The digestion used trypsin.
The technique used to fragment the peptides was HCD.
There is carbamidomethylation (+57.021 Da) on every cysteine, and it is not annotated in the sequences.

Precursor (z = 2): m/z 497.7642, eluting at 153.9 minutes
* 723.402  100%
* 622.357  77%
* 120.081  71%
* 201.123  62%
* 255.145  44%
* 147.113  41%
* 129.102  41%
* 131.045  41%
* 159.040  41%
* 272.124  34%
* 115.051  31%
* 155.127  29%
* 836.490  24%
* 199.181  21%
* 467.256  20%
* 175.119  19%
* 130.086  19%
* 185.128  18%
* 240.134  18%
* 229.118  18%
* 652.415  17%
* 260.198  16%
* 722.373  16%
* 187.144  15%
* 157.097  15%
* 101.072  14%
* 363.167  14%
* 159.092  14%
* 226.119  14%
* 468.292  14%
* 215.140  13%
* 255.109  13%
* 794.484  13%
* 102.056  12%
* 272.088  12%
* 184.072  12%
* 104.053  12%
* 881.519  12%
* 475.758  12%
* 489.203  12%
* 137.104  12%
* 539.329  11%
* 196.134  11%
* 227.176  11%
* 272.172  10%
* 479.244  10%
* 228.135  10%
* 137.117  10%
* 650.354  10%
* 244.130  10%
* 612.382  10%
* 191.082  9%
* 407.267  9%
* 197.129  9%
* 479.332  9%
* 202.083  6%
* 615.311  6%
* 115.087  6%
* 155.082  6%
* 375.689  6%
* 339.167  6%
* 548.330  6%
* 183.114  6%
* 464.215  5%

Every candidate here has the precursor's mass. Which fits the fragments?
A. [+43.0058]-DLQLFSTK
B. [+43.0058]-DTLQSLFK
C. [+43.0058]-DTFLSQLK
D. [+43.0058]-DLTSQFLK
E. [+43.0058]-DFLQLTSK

Which one? D, [+43.0058]-DLTSQFLK. The number of matched b and y ions is 5 for A, 5 for B, 4 for C, 8 for D and 3 for E.

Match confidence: almost certain
Peak labels:
101.072  immonium Q
120.081  immonium F
129.102  y1-H2O
130.086  y1-NH3
131.045  a1
147.113  y1
159.040  b1
244.130  a2
260.198  y2
272.124  b2
363.167  SQF internal
407.267  y3
464.215  TSQF internal
622.357  y5
723.402  y6
836.490  y7